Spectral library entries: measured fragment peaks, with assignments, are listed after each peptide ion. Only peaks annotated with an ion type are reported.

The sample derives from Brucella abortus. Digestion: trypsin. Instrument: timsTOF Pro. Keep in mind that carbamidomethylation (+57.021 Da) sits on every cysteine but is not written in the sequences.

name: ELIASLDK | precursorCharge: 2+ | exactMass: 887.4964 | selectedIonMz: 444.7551
No.	mz	int (%)	label
1	262.1387	12	y2
2	338.2009	7	b3-H2O
3	462.2642	14	y4
4	515.2762	7	y5-H2O
5	533.2932	25	y5
6	646.3812	100	y6
7	759.4656	5	y7
Match confidence: high